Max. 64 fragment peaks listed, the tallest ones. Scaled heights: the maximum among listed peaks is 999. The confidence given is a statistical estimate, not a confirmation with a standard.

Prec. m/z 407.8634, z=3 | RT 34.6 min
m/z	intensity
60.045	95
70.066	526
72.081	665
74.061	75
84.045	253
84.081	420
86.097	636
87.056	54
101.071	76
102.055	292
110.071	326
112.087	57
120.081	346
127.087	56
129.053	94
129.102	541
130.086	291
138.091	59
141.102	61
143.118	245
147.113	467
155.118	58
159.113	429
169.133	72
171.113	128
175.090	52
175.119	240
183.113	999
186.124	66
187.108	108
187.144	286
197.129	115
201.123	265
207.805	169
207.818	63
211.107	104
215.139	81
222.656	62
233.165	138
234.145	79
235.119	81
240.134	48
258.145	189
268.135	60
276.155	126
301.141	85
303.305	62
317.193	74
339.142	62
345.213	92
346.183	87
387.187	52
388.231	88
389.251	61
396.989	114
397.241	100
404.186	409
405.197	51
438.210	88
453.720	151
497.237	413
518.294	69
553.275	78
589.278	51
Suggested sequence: EVSVMRDEEK (99%)
Chemical formula: C49H84N14O20S | Precursor mass error: -1.9 ppm | Matched intensity: 42% | Bonds covered: 6 of 9 | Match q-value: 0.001
Ion assignments: 147.113 [y1] | 74.061 [y1^2] | 276.155 [y2] | 405.197 [y3] | 404.186 [y6^2] | 453.720 [y7^2] | 497.237 [y8^2] | 129.102 [y1-18] | 130.086 [y1-17] | 258.145 [y2-18] | 387.187 [y3-18] | 211.107 [b2-18] | 102.055 [a1] | 201.123 [a2] | 60.045 [imm(S)] | 72.081 [imm(V)] | 84.045 [imm(E-18)] | 84.081 [imm(K-17)] | 112.087 [imm(R-17)]

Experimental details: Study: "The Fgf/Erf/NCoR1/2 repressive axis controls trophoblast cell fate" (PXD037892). Organism: Mus musculus. The sample: strain: TSGFP trophoblast stem cell line; material: trophoblast stem cells; genotype: Tbl1x-3xFlag overexpression; treatment: PD0325901; dose: 3 µM; extract: anti-FLAG co-immunoprecipitation of nuclear extract, on-bead digest; method: Q Exactive HF. Proteins were cut into peptides with trypsin. Acquired with HCD fragmentation.